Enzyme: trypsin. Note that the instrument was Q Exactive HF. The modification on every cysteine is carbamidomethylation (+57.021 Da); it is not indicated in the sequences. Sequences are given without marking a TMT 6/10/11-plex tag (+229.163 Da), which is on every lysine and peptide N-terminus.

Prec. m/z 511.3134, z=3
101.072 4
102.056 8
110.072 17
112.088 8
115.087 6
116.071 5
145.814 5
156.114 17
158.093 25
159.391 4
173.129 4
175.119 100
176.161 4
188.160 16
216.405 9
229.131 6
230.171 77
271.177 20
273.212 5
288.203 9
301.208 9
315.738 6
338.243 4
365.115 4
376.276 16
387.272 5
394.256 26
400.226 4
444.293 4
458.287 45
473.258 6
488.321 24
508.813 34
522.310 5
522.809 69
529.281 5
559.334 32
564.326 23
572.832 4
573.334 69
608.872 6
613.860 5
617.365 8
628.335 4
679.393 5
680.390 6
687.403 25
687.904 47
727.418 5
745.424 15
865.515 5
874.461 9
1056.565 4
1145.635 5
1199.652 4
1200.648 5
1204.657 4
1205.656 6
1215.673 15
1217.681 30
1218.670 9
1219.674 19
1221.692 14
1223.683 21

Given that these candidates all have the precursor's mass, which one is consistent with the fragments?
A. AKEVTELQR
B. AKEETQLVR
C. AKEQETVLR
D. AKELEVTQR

Option C, AKEQETVLR. b and y ions matched in the spectrum: 5 for A, 8 for B, 12 for C and 5 for D.

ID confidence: 99%
Peak annotations: immonium Q (101.072), immonium E (102.056), immonium R-NH3 (112.088), y1-NH3 (158.093), y1 (175.119), cleaved tag (230.171), y2-NH3 (271.177), a1 (273.212), y2 (288.203), b1 (301.208), y3 (387.272), b3²⁺ (394.256), b4²⁺ (458.287), y4 (488.321), b5²⁺ (522.809), b6-H2O²⁺ (564.326), b6²⁺ (573.334), b7-H2O²⁺ (613.860), y5 (617.365), y6-H2O (727.418), y6 (745.424), y7 (874.461)